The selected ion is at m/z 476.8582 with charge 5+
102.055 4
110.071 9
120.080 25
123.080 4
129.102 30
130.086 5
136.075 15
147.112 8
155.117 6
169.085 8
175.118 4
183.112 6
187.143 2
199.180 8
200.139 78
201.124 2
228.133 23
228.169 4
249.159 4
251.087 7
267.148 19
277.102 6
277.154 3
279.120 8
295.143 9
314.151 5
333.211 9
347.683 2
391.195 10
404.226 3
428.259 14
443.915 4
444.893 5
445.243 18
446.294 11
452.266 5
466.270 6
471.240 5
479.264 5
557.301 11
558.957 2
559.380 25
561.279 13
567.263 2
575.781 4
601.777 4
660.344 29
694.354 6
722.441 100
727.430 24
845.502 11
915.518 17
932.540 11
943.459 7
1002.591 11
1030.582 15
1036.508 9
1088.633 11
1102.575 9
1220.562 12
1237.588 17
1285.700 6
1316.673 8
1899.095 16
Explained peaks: 102.055: immonium E, 110.071: immonium H, 120.080: immonium F, 175.118: y1, 228.169: b2, 347.683: y6^2, 404.226: y7^2, 428.259: y4, 557.301: y5, 567.263: y10-17^2, 575.781: y10^2, 694.354: y6, 1002.591: a9, 1030.582: b9, 1036.508: y9, 1220.562: y11-17, 1237.588: y11
Interpretation: VKADFKELVLSNNDLHEPGVR
Confidence: secure
Other candidates: nothing close
Theoretical neutral mass: 2379.2547 Da
Bond coverage: 10 of 20
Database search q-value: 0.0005
Protein match: Ribonuclease inhibitor (Rnh1, Q91VI7)
Position in protein: 163-183
Order not shown by the fragments: V1-K2, A3-V9, N13-D14, P18-V20

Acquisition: Species listed for the study: Homo sapiens and Mus musculus. Sample details: method: HCD, Orbitrap MS/MS peak list (MaxQuant). The peptides result from digestion with trypsin. Processing: isotope clusters collapsed and converted to charge 1; other peaks left as measured.